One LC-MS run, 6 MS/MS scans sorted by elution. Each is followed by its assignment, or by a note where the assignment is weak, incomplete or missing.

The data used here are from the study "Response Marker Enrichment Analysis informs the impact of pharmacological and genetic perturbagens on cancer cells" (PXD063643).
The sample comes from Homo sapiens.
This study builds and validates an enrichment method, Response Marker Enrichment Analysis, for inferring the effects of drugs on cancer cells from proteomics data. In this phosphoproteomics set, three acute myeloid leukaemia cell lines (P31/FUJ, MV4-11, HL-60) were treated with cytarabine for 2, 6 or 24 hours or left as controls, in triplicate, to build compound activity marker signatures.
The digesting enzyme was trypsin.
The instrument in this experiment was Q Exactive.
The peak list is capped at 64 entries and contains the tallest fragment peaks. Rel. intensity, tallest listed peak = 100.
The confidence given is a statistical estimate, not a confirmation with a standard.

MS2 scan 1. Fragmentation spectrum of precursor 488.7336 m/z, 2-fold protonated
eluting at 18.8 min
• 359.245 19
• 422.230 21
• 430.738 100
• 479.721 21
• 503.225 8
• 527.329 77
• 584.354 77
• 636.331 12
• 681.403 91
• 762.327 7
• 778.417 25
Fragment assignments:
359.245,y3+ +LAR
527.329,y5+ +PA
584.354,y6+ +G
681.403,y7+ +P
479.721,precursor-H2O++
Proposed sequence: QS(ph)PGPALAR
Confidence in the match: high, 99%
Next best: none

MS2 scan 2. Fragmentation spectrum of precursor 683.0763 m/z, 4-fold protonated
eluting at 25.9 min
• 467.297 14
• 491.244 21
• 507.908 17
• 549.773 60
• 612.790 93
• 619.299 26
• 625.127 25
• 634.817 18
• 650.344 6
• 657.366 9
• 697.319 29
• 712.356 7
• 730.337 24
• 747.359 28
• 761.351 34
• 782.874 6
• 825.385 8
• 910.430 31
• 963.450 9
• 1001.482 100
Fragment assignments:
491.244,y5+
619.299,y6+ +Q
747.359,y7+ +Q
910.430,y8+ +Y
963.450,y17++
730.337,y7-NH3+
467.297,internal PALGK
Proposed sequence: AVPALGKS(ph)PPHHSGFQQYQQADASK
Confidence in the match: low, 55%
Next best: none

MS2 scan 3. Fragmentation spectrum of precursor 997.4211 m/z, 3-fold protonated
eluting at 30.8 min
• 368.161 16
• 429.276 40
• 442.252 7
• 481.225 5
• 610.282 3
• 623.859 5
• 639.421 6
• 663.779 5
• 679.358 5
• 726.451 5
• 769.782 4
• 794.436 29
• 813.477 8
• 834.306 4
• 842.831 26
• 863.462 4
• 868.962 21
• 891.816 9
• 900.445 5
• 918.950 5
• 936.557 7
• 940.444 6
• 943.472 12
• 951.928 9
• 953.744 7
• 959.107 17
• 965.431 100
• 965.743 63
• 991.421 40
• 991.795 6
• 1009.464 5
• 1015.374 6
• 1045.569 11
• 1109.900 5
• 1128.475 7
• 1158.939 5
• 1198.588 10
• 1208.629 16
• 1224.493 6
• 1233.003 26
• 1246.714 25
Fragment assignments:
429.276,y4+
639.421,y6+ +PL
726.451,y7+ +S
813.477,y8+ +S
1045.569,y10+ +TM
1208.629,y11+ +Y
991.421,b9+
1128.475,b10+ +H
769.782,b13++ +S(ph)EN
834.306,b14++ +E
891.816,b15++ +D
663.779,b12-H3PO4++
842.831,b15-H3PO4++
1015.374,b17-NH3++
Proposed sequence: GRLDSSEMDHS(ph)ENEDYTMSSPLPGKK
Confidence in the match: fairly high, 90%
Next best: none

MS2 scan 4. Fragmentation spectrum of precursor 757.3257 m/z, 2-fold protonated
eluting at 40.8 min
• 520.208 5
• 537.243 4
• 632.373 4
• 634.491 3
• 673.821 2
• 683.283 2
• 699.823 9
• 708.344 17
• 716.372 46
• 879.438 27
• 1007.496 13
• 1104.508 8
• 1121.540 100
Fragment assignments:
716.372,y6+
879.438,y7+ +Y
1007.496,y8+ +Q
1121.540,y9+ +N
673.821,y11++ +PQ
1104.508,y9-NH3+
537.243,b5-H3PO4+
708.344,precursor-H3PO4++
Proposed sequence: S(ph)PQNQYPAELMR
Confidence in the match: fairly high, 90%
Next best: none

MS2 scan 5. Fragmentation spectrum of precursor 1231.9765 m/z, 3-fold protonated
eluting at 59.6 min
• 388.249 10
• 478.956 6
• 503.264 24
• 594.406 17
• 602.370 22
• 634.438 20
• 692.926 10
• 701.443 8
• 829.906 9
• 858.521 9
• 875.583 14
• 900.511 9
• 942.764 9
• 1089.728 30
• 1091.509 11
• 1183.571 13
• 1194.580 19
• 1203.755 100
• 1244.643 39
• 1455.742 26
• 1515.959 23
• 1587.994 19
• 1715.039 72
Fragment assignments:
388.249,y3+ +LQK
900.511,y8+
1244.643,y12+
829.906,y16++
594.406,b5+
875.583,b8+ +PAL
1089.728,b10+ +TI
1203.755,b11+ +N
602.370,b11++
701.443,b13++ +PT
1715.039,b16+ +IAE
692.926,b13-NH3++
Proposed sequence: RKPVLPALTINPTIAEGPS(ph)PTSEGASEANLVDLQK
Confidence in the match: medium, 75%
Next best: RKPVLPALTINPT(ph)IAEGPSPTSEGASEANLVDLQK [very low, 5%]; RKPVLPALTINPTIAEGPSPT(ph)SEGASEANLVDLQK [very low, 5%]
The peaks do not settle the modification site.

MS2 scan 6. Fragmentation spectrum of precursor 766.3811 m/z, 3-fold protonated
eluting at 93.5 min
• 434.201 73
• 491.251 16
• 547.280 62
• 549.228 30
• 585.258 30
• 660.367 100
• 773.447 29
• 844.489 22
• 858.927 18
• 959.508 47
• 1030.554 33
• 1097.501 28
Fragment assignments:
434.201,y4+
547.280,y5+ +L
660.367,y6+ +L
773.447,y7+ +L
844.489,y8+ +A
959.508,y9+ +D
1030.554,y10+ +A
Proposed sequence: VLSTS(ph)TDLEAAVADALLLGDSR
Confidence in the match: very low, 30%
Next best: VLS(ph)TSTDLEAAVADALLLGDSR [very low, 30%]; VLST(ph)STDLEAAVADALLLGDSR [very low, 15%]; VLSTST(ph)DLEAAVADALLLGDSR [very low, 15%]
The peaks do not settle the modification site.